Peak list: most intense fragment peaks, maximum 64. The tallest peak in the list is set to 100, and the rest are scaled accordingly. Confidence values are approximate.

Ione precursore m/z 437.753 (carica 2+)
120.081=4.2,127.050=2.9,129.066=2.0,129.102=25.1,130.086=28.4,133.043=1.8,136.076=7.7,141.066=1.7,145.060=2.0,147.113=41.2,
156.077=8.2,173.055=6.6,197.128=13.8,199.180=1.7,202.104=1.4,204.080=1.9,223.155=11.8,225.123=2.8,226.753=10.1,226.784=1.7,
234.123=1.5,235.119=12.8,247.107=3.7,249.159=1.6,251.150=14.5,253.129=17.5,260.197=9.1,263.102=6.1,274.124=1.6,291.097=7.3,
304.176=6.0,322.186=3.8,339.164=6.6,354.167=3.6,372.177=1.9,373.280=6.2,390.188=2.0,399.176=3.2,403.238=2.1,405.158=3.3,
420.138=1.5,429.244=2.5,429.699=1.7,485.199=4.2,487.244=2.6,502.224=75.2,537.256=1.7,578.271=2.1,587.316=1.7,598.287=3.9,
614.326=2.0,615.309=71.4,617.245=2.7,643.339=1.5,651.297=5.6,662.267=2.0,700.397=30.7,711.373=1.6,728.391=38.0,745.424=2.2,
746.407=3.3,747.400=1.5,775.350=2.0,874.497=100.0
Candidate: RETDLLK 75%
Neutral mass: 873.491 Da
Fragment assignments: {"129.102": "y1-H2O", "130.086": "y1-NH3", "147.113": "y1", "260.197": "y2", "373.280": "y3", "429.244": "p-NH3++", "485.199": "b4-NH3", "502.224": "b4", "587.316": "a5", "598.287": "b5-NH3", "615.309": "b5", "700.397": "a6", "728.391": "b6", "874.497": "p"}

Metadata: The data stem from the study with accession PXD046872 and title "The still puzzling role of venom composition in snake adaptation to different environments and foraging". Experimental condition: material: venom (pooled per species); extract: in-solution tryptic digest (FASP); setting: wild-caught, Amazon rainforest. Enzyme: trypsin. Instrument for these spectra: Orbitrap Exploris 480.